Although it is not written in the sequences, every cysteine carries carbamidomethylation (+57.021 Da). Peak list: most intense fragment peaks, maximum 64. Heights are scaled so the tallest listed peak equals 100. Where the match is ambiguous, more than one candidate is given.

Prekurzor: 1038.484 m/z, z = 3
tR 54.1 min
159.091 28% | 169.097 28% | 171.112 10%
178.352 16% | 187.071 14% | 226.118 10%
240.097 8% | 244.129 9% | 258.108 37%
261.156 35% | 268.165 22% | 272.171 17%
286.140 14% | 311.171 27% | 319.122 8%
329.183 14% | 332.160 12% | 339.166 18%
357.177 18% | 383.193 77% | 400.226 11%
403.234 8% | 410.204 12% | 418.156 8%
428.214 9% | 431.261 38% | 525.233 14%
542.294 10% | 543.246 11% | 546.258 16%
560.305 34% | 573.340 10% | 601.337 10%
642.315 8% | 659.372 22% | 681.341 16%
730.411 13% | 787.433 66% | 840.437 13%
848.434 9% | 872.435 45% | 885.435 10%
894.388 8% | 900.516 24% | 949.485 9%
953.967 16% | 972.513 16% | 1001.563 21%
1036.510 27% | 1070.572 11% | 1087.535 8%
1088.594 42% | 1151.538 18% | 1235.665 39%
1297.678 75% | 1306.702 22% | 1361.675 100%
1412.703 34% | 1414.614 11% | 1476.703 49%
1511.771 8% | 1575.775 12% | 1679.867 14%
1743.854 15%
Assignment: EGAVADVKDQGSCGSCWAFSTIGAVEGINK, near certain
Formula: C131H205N37O47S2
Monoisotopic mass: 3112.4230 Da
Matched intensity: 43%
Bond coverage: 18 of 29
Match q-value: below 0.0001
Measured neutral mass: 3112.430 Da
Order taken from the database: E1-G2, K8-D9, Q10-W17, G27-I28, N29-K30
Peak labels: W immonium 159.091 | b(2) 187.071 | b(3)-H2O 240.097 | y(2)-NH3 244.129 | b(3) 258.108 | y(2) 261.156 | VAD internal 286.140 | a(4) 329.183 | b(4)-H2O 339.166 | b(4) 357.177 | b(5)-H2O 410.204 | CWA internal 418.156 | b(5) 428.214 | y(4) 431.261 | b(6)-H2O 525.233 | y(5)-H2O 542.294 | b(6) 543.246 | y(5) 560.305 | b(7) 642.315 | y(6) 659.372 | y(7) 730.411 | y(8) 787.433 | b(9) 885.435 | y(9) 900.516 | y(10) 1001.563 | y(11) 1088.594 | y(12) 1235.665 | y(13) 1306.702
Probably mixed in: GIYPAVDPLDSTSTM(+15.99)LQPR, charge 2, m/z 1039.02; its peaks: b(2) 171.112 | y(2) 272.171 | b(6) 601.337 | y(7) 848.434 | y(8) 949.485 | y(9) 1036.510 | y(10) 1151.538 | y(12) 1361.675 | y(13) 1476.703 | y(14) 1575.775 | y(16) 1743.854

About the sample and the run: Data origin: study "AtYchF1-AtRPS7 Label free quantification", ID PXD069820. The sample was taken from Arabidopsis thaliana. Experimental condition: material: whole seedlings; time: 11 days old. The peptides result from digestion with trypsin. The mass spectrometer used was Orbitrap Fusion Lumos, with HCD as the fragmentation method.